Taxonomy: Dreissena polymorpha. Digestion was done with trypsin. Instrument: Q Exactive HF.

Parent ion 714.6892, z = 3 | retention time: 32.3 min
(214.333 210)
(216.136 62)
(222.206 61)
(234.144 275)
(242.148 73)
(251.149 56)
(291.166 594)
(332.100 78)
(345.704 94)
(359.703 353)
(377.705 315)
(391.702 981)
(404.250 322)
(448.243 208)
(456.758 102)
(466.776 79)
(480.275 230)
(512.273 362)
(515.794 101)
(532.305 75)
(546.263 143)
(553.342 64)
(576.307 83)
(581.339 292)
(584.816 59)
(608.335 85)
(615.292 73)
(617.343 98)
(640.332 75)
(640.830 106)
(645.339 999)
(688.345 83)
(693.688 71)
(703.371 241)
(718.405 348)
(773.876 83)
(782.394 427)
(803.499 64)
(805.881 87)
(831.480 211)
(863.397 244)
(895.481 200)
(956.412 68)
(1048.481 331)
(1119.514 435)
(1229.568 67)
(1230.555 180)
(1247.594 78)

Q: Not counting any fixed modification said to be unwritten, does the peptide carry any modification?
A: Yes, the peptide is modified: oxidation on M1 and carbamidomethylation on C12.

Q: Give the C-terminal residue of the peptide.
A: It is lysine (K).

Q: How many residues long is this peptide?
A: The peptide has 19 residues.

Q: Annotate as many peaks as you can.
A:
y2-H2O 216.136
y2 234.144
int(IQ) 242.148
int(HI) 251.149
y3 291.166
int(C[Carbamidomethyl]GN) 332.100
b6^2+ 391.702
y4 404.250
b7^2+ 448.243
b8^2+ 512.273
y5 532.305
b4 546.263
b10^2+ 576.307
b5-CH4SO 581.339
y12-H2O^2+ 615.292
a5 617.343
b11^2+ 640.332
b11^2+ M+1 640.830
b5 645.339
y7 703.371
b6 782.394
b14^2+ 805.881
b7-CH4SO 831.480
y8 863.397
b7 895.481
y10 1048.481
y11 1119.514
y12-H2O 1229.568
y12-NH3 1230.555

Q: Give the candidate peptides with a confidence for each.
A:
1. M[Oxidation]REIVHIQAGQC[Carbamidomethyl]GNQIGSK, very strong

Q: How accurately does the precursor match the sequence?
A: Against the calculated m/z of 714.6896, the error is -0.6 ppm.

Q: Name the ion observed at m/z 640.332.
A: m/z 640.332, ion b11^2+, the first 11 residues (MREIVHIQAGQ), charge 2+.

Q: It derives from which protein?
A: Tubulin beta chain (DPMN_082856, A0A9D3Y8V0), residues 1 to 19.

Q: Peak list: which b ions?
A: b4, b5, b6, b7, b8, b10, b11 and b14.